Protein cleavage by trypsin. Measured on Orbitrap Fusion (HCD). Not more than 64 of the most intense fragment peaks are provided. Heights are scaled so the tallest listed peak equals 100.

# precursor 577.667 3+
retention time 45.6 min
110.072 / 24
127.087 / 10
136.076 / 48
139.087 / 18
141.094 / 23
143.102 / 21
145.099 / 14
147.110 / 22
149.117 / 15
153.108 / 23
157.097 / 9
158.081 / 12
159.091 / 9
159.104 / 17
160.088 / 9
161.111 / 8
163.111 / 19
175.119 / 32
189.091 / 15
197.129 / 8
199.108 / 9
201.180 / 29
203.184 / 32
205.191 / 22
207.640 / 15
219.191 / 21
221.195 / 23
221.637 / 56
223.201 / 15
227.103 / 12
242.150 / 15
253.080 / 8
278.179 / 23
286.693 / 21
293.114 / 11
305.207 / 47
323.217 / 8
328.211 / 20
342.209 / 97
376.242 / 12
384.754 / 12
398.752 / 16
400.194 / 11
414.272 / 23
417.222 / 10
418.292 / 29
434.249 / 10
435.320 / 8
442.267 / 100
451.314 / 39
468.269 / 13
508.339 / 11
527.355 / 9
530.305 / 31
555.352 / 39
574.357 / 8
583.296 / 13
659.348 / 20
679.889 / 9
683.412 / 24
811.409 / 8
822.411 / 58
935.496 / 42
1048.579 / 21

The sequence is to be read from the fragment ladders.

The neutral mass of the precursor (m/z 577.667, 3+) is 1729.979 Da.

y series, C-terminal end first, starting from the mass of water plus a proton (19.018):
y1 175.119: +156.101 = R
y3 417.222: +242.103 = a gap, perhaps N + Q
y4 530.305: +113.083 = L/I
y5 659.348: +129.043 = E
y6 822.411: +163.063 = Y
y7 935.496: +113.085 = L/I
y8 1048.579: +113.083 = L/I
Last y ion to whole peptide (MH+): 682.41 = a gap, left open

b ladder, starting at 1.007 for a proton, read from the N-terminus:
b1 442.267: +441.260 = H with the terminal +304.21
b2 555.352: +113.085 = L/I
b3 683.412: +128.060 = Q

Result: [+304.2054]-HLQLLYEL[242.103 Da]R, incomplete where a mass is shown. Each L may be isoleucine.

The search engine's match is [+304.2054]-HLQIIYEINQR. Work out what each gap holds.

The gap of 242.103 is NQ, calculated 242.102.
Peptide mass: 1729.978 Da (calculated).

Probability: 0.99
Marked peaks:
b1+: 442.267
b3++: 342.209
y6+: 822.411
b1++: 221.637
Y immonium: 136.076
y7+: 935.496
b2+: 555.352
y1+: 175.119
y4+: 530.305
b3+: 683.412
H immonium: 110.072
b2++: 278.179
a1+: 414.272
y8+: 1048.579
y5+: 659.348
b4++: 398.752
int LQ: 242.150
int YE: 293.114
y3-NH3+: 400.194
y3+: 417.222
a2+: 527.355